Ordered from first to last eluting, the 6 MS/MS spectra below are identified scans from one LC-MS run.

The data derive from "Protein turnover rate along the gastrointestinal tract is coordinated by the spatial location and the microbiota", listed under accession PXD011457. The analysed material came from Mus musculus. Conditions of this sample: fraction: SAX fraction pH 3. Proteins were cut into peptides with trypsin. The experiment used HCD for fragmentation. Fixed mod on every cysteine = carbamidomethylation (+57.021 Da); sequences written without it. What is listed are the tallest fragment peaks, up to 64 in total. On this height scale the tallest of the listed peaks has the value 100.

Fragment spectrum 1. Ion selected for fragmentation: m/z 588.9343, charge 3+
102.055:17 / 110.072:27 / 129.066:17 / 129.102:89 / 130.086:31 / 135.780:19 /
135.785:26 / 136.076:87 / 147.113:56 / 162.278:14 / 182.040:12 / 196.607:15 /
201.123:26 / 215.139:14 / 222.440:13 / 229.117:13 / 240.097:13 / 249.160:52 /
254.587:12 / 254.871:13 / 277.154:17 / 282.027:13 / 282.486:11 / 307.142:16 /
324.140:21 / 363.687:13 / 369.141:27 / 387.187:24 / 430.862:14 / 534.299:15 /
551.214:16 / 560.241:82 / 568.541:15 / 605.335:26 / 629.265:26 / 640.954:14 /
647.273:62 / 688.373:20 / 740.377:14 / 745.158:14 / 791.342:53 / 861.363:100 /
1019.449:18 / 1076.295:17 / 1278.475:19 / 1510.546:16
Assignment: NRSSDSVDIEEQEEK
ID confidence: very likely, 90%
Chemical formula: C69H113N21O33
Error: +0.1 ppm
Order not shown by the fragments: N1-D5, E10-E14
Fragment assignments:
102.055:17 <E immonium> / 110.072:27 <n/a> / 129.066:17 <n/a> / 129.102:89 <y1-H2O> / 130.086:31 <y1-NH3> / 135.780:19 <n/a> /
135.785:26 <n/a> / 136.076:87 <n/a> / 147.113:56 <y1> / 162.278:14 <n/a> / 182.040:12 <n/a> / 196.607:15 <n/a> /
201.123:26 <n/a> / 215.139:14 <n/a> / 222.440:13 <n/a> / 229.117:13 <n/a> / 240.097:13 <n/a> / 249.160:52 <n/a> /
254.587:12 <n/a> / 254.871:13 <n/a> / 277.154:17 <n/a> / 282.027:13 <n/a> / 282.486:11 <n/a> / 307.142:16 <n/a> /
324.140:21 <b6++> / 363.687:13 <n/a> / 369.141:27 <n/a> / 387.187:24 <y3-H2O> / 430.862:14 <n/a> / 534.299:15 <n/a> /
551.214:16 <n/a> / 560.241:82 <b5> / 568.541:15 <n/a> / 605.335:26 <n/a> / 629.265:26 <b6-H2O> / 640.954:14 <n/a> /
647.273:62 <b6> / 688.373:20 <n/a> / 740.377:14 <n/a> / 745.158:14 <n/a> / 791.342:53 <y6> / 861.363:100 <b8> /
1019.449:18 <y8> / 1076.295:17 <n/a> / 1278.475:19 <n/a> / 1510.546:16 <n/a>

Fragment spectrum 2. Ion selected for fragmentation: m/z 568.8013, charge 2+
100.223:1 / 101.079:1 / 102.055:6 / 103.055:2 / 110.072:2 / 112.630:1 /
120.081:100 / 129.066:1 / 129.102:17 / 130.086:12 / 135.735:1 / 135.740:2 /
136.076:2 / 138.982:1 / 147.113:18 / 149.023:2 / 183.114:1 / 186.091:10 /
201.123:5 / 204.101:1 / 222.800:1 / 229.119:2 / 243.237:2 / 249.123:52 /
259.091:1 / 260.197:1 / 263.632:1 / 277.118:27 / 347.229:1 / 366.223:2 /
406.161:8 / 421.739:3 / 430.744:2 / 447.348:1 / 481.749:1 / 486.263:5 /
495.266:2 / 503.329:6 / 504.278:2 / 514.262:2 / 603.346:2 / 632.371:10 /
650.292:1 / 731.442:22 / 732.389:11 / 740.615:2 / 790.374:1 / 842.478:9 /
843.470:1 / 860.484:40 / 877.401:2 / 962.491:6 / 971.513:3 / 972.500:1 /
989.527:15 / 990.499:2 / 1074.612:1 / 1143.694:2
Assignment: FEEVERSLK
ID confidence: near certain, 99%
Chemical formula: C50H81N13O17
Error: +0.6 ppm
Order not shown by the fragments: none
Fragment assignments:
100.223:1 <n/a> / 101.079:1 <n/a> / 102.055:6 <E immonium> / 103.055:2 <n/a> / 110.072:2 <n/a> / 112.630:1 <n/a> /
120.081:100 <F immonium> / 129.066:1 <n/a> / 129.102:17 <y1-H2O> / 130.086:12 <y1-NH3> / 135.735:1 <n/a> / 135.740:2 <n/a> /
136.076:2 <n/a> / 138.982:1 <n/a> / 147.113:18 <y1> / 149.023:2 <n/a> / 183.114:1 <int. SL-H2O> / 186.091:10 <n/a> /
201.123:5 <int. SL> / 204.101:1 <n/a> / 222.800:1 <n/a> / 229.119:2 <int. EV> / 243.237:2 <n/a> / 249.123:52 <a2> /
259.091:1 <int. EE> / 260.197:1 <y2> / 263.632:1 <n/a> / 277.118:27 <b2> / 347.229:1 <y3> / 366.223:2 <y6++> /
406.161:8 <b3> / 421.739:3 <y7-H2O++> / 430.744:2 <y7++> / 447.348:1 <n/a> / 481.749:1 <n/a> / 486.263:5 <y8-H2O++> /
495.266:2 <y8++> / 503.329:6 <y4> / 504.278:2 <n/a> / 514.262:2 <int. EVER> / 603.346:2 <n/a> / 632.371:10 <y5> /
650.292:1 <n/a> / 731.442:22 <y6> / 732.389:11 <n/a> / 740.615:2 <n/a> / 790.374:1 <b6> / 842.478:9 <y7-H2O> /
843.470:1 <n/a> / 860.484:40 <y7> / 877.401:2 <b7> / 962.491:6 <n/a> / 971.513:3 <y8-H2O> / 972.500:1 <y8-NH3> /
989.527:15 <y8> / 990.499:2 <n/a> / 1074.612:1 <n/a> / 1143.694:2 <n/a>

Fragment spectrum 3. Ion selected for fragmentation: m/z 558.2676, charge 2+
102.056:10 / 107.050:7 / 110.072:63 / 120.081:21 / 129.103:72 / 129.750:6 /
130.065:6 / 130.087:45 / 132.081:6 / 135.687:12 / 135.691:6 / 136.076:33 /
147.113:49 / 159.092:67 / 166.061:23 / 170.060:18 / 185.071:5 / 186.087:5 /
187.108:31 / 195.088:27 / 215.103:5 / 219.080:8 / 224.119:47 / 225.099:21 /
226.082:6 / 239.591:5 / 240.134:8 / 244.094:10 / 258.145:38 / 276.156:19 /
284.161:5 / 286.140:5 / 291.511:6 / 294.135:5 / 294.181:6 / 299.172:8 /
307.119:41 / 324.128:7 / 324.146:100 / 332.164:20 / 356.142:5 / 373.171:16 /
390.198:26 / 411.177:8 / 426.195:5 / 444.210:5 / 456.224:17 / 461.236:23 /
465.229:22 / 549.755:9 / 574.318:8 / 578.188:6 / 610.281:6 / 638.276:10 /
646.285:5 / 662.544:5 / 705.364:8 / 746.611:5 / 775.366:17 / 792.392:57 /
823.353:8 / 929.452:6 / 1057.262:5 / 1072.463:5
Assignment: WHSMLANEK
ID confidence: near certain, 99%
Chemical formula: C49H74N14O14S
Error: -2.1 ppm
Order not shown by the fragments: none
Fragment assignments:
102.056:10 <E immonium> / 107.050:7 <n/a> / 110.072:63 <H immonium> / 120.081:21 <n/a> / 129.103:72 <y1-H2O> / 129.750:6 <n/a> /
130.065:6 <n/a> / 130.087:45 <y1-NH3> / 132.081:6 <n/a> / 135.687:12 <n/a> / 135.691:6 <n/a> / 136.076:33 <n/a> /
147.113:49 <y1> / 159.092:67 <W immonium> / 166.061:23 <n/a> / 170.060:18 <n/a> / 185.071:5 <n/a> / 186.087:5 <int. AN> /
187.108:31 <n/a> / 195.088:27 <n/a> / 215.103:5 <n/a> / 219.080:8 <int. SM> / 224.119:47 <n/a> / 225.099:21 <int. HS> /
226.082:6 <int. NE-H2O> / 239.591:5 <n/a> / 240.134:8 <n/a> / 244.094:10 <int. NE> / 258.145:38 <y2-H2O> / 276.156:19 <y2> /
284.161:5 <n/a> / 286.140:5 <n/a> / 291.511:6 <n/a> / 294.135:5 <n/a> / 294.181:6 <n/a> / 299.172:8 <int. LAN> /
307.119:41 <n/a> / 324.128:7 <n/a> / 324.146:100 <b2> / 332.164:20 <int. SML> / 356.142:5 <n/a> / 373.171:16 <y3-NH3> /
390.198:26 <y3> / 411.177:8 <b3> / 426.195:5 <n/a> / 444.210:5 <y4-NH3> / 456.224:17 <y8-H2O++> / 461.236:23 <y4> /
465.229:22 <y8++> / 549.755:9 <parent-NH3++> / 574.318:8 <y5> / 578.188:6 <n/a> / 610.281:6 <n/a> / 638.276:10 <n/a> /
646.285:5 <n/a> / 662.544:5 <n/a> / 705.364:8 <y6> / 746.611:5 <n/a> / 775.366:17 <y7-NH3> / 792.392:57 <y7> /
823.353:8 <b7-NH3> / 929.452:6 <y8> / 1057.262:5 <n/a> / 1072.463:5 <n/a>

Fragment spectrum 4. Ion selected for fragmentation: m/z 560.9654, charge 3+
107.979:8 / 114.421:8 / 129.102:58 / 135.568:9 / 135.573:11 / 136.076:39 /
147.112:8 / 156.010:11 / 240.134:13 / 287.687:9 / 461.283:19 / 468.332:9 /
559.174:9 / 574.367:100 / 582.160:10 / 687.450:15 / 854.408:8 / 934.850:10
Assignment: EKEESYDLILSRAK
ID confidence: very likely, 90%
Chemical formula: C73H121N19O26
Error: +0.8 ppm
Order not shown by the fragments: E1-L8, S11-A13
Fragment assignments:
107.979:8 <n/a> / 114.421:8 <n/a> / 129.102:58 <y1-H2O> / 135.568:9 <n/a> / 135.573:11 <n/a> / 136.076:39 <Y immonium> /
147.112:8 <y1> / 156.010:11 <n/a> / 240.134:13 <b2-H2O> / 287.687:9 <y5++> / 461.283:19 <y4> / 468.332:9 <n/a> /
559.174:9 <n/a> / 574.367:100 <y5> / 582.160:10 <n/a> / 687.450:15 <y6> / 854.408:8 <n/a> / 934.850:10 <n/a>

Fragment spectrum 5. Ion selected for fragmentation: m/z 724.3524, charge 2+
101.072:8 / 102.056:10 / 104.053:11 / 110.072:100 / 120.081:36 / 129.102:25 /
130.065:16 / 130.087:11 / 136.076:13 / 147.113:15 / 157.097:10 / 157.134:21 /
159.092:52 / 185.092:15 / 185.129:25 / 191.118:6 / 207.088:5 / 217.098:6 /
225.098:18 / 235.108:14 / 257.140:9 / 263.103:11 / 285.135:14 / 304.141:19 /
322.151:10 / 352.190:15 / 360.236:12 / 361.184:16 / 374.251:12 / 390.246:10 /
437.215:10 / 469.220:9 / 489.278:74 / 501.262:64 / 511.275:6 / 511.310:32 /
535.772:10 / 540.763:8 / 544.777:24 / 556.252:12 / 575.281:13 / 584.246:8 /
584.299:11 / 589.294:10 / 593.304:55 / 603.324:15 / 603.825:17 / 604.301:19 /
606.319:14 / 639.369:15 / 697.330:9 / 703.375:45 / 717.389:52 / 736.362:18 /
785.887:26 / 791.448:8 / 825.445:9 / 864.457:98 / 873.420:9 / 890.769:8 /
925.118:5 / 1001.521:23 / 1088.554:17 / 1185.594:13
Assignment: FDPSHFLDERGK
ID confidence: near certain, 99%
Chemical formula: C65H94N18O20
Error: +0.7 ppm
Order not shown by the fragments: F1-D2, R10-G11
Fragment assignments:
101.072:8 <n/a> / 102.056:10 <E immonium> / 104.053:11 <n/a> / 110.072:100 <H immonium> / 120.081:36 <F immonium> / 129.102:25 <y1-H2O> /
130.065:16 <n/a> / 130.087:11 <y1-NH3> / 136.076:13 <n/a> / 147.113:15 <y1> / 157.097:10 <int. PS-CO> / 157.134:21 <n/a> /
159.092:52 <n/a> / 185.092:15 <int. PS> / 185.129:25 <n/a> / 191.118:6 <n/a> / 207.088:5 <int. SH-H2O> / 217.098:6 <n/a> /
225.098:18 <int. SH> / 235.108:14 <a2> / 257.140:9 <int. HF-CO> / 263.103:11 <b2> / 285.135:14 <int. HF> / 304.141:19 <int. PSH-H2O> /
322.151:10 <int. PSH> / 352.190:15 <n/a> / 360.236:12 <y3> / 361.184:16 <n/a> / 374.251:12 <n/a> / 390.246:10 <n/a> /
437.215:10 <n/a> / 469.220:9 <int. PSHF> / 489.278:74 <y4> / 501.262:64 <y8++> / 511.275:6 <n/a> / 511.310:32 <n/a> /
535.772:10 <y9-H2O++> / 540.763:8 <n/a> / 544.777:24 <y9++> / 556.252:12 <a5> / 575.281:13 <n/a> / 584.246:8 <b5> /
584.299:11 <y10-H2O++> / 589.294:10 <n/a> / 593.304:55 <y10++> / 603.324:15 <n/a> / 603.825:17 <n/a> / 604.301:19 <y5> /
606.319:14 <n/a> / 639.369:15 <n/a> / 697.330:9 <int. PSHFLD> / 703.375:45 <n/a> / 717.389:52 <y6> / 736.362:18 <n/a> /
785.887:26 <n/a> / 791.448:8 <n/a> / 825.445:9 <n/a> / 864.457:98 <y7> / 873.420:9 <n/a> / 890.769:8 <n/a> /
925.118:5 <n/a> / 1001.521:23 <y8> / 1088.554:17 <y9> / 1185.594:13 <y10>

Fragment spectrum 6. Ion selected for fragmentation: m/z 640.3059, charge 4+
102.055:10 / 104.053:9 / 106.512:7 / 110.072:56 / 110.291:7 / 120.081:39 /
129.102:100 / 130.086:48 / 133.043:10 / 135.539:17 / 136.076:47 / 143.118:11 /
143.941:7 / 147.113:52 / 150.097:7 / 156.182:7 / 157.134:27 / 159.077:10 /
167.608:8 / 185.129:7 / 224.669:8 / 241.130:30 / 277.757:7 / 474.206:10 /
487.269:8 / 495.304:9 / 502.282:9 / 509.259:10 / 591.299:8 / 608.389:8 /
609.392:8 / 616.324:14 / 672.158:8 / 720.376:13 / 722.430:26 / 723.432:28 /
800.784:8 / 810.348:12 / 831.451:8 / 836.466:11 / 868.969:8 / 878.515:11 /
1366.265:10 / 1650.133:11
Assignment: TRLMNSKGEYQGVFHCAMETAK
ID confidence: very likely, 90%
Chemical formula: C108H172N32O34S3
Error: +2.7 ppm
Order not shown by the fragments: T1-M4, S6-K7, G8-E9, Y10-F14, C16-A21
Fragment assignments:
102.055:10 <E immonium> / 104.053:9 <M immonium> / 106.512:7 <n/a> / 110.072:56 <H immonium> / 110.291:7 <n/a> / 120.081:39 <F immonium> /
129.102:100 <y1-H2O> / 130.086:48 <y1-NH3> / 133.043:10 <C(cam) immonium> / 135.539:17 <n/a> / 136.076:47 <Y immonium> / 143.118:11 <n/a> /
143.941:7 <n/a> / 147.113:52 <y1> / 150.097:7 <n/a> / 156.182:7 <n/a> / 157.134:27 <n/a> / 159.077:10 <n/a> /
167.608:8 <n/a> / 185.129:7 <n/a> / 224.669:8 <n/a> / 241.130:30 <b2-NH3> / 277.757:7 <n/a> / 474.206:10 <y8++> /
487.269:8 <n/a> / 495.304:9 <n/a> / 502.282:9 <b4> / 509.259:10 <b9++> / 591.299:8 <n/a> / 608.389:8 <n/a> /
609.392:8 <n/a> / 616.324:14 <b5> / 672.158:8 <n/a> / 720.376:13 <n/a> / 722.430:26 <n/a> / 723.432:28 <n/a> /
800.784:8 <n/a> / 810.348:12 <y7> / 831.451:8 <b7> / 836.466:11 <n/a> / 868.969:8 <n/a> / 878.515:11 <n/a> /
1366.265:10 <n/a> / 1650.133:11 <n/a>